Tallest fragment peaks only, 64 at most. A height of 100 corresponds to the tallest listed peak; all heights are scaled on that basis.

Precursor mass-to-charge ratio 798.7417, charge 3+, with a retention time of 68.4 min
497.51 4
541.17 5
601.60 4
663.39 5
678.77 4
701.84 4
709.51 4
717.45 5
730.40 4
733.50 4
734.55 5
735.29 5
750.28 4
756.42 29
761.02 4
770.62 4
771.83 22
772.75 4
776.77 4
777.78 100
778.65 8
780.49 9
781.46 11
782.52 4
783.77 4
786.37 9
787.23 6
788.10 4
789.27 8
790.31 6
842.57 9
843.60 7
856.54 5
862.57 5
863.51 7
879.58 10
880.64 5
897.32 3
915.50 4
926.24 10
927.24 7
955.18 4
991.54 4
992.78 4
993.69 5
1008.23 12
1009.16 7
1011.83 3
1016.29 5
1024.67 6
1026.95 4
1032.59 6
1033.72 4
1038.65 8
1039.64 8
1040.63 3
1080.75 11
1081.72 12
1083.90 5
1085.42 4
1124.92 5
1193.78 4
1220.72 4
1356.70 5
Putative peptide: KPM[Oxidation]IIENPVYISHM[Oxidation]SFGALSK
Chance of being right: 98%
Modified residues: oxidation on M3 and oxidation on M14 | Calculated monoisotopic mass: 2393.2123 Da | Mass error: -3.8 ppm | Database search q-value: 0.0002 | Source protein: Oxidative stress glutamate synthase (CD630_08280, Q18A21) | Protein positions: 150-170 | Observed mass: 2393.203 Da
Explained peaks:
497.51 4 ?
541.17 5 ?
601.60 4 b_10^2
663.39 5 ?
678.77 4 ?
701.84 4 ?
709.51 4 y_7
717.45 5 ?
730.40 4 ?
733.50 4 ?
734.55 5 ?
735.29 5 ?
750.28 4 ?
756.42 29 y_20^3
761.02 4 ?
770.62 4 ?
771.83 22 ?
772.75 4 ?
776.77 4 ?
777.78 100 ?
778.65 8 ?
780.49 9 ?
781.46 11 ?
782.52 4 ?
783.77 4 ?
786.37 9 ?
787.23 6 ?
788.10 4 ?
789.27 8 ?
790.31 6 ?
842.57 9 b_7
843.60 7 ?
856.54 5 y_8
862.57 5 ?
863.51 7 ?
879.58 10 ?
880.64 5 ?
897.32 3 ?
915.50 4 ?
926.24 10 ?
927.24 7 ?
955.18 4 y_17^2
991.54 4 ?
992.78 4 ?
993.69 5 y_9
1008.23 12 ?
1009.16 7 ?
1011.83 3 y_18^2
1016.29 5 ?
1024.67 6 b_18^2
1026.95 4 ?
1032.59 6 ?
1033.72 4 ?
1038.65 8 b_9
1039.64 8 ?
1040.63 3 ?
1080.75 11 y_10
1081.72 12 ?
1083.90 5 ?
1085.42 4 ?
1124.92 5 ?
1193.78 4 y_11
1220.72 4 ?
1356.70 5 y_12

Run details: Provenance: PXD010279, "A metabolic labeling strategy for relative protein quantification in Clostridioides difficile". Species sampled: Clostridioides difficile 630. The digesting enzyme was trypsin. For these measurements the instrument was LTQ Orbitrap Velos and fragmentation was done by CID. MS2 resolution: low (0.5 m/z tolerance).